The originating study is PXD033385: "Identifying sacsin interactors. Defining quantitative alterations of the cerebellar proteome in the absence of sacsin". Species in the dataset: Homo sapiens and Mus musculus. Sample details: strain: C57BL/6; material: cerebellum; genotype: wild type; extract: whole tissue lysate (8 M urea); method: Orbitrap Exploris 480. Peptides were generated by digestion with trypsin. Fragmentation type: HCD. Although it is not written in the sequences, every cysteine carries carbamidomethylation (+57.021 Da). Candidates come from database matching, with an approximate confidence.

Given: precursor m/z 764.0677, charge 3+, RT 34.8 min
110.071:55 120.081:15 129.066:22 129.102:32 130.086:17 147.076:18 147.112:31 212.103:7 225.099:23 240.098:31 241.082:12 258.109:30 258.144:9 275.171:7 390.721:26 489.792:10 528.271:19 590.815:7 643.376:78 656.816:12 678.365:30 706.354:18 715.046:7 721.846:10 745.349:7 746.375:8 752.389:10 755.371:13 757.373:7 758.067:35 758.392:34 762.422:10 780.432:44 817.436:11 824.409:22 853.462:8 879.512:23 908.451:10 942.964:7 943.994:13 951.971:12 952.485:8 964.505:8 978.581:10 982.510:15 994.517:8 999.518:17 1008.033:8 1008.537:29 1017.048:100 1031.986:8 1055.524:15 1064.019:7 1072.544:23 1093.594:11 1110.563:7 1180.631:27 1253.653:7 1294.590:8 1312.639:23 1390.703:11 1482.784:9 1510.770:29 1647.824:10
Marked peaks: H immonium at 110.071, F immonium at 120.081, y1-H2O+ at 129.102, y1-NH3+ at 130.086, y1+ at 147.112, b2-H2O+ at 240.098, b2-NH3+ at 241.082, b2+ at 258.109, y2-NH3+ at 258.144, y2+ at 275.171, y7++ at 390.721, y9++ at 489.792, y11++ at 590.815, y6+ at 643.376, b12++ at 656.816, y19+++ at 678.365, b13++ at 706.354, prec-H2O+++ at 758.067, prec-NH3+++ at 758.392, y7-H2O+ at 762.422, y7+ at 780.432, b8-H2O+ at 817.436, b15++ at 824.409, y8+ at 879.512, b17++ at 908.451, b18-H2O++ at 942.964, b18++ at 951.971, b9-H2O+ at 964.505, y9+ at 978.581, b9+ at 982.510, b19-H2O++ at 999.518, y19-H2O++ at 1008.033, b19++ at 1008.537, y19++ at 1017.048, b20-NH3++ at 1064.019, b20++ at 1072.544, y10+ at 1093.594, b10+ at 1110.563, y11+ at 1180.631, b12+ at 1312.639, b14+ at 1510.770, b15+ at 1647.824
Match: EQPVRGPAFQSDVVHPASLQK (confidence 0.99)
Molecular formula: C101H160N30O31; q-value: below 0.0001; Source protein: Autophagy-related protein 2 homolog B (Atg2b, Q80XK6); Precursor neutral mass: 2289.181 Da; Stretches of unproven order: E1-Q2, P3-F9, P16-A17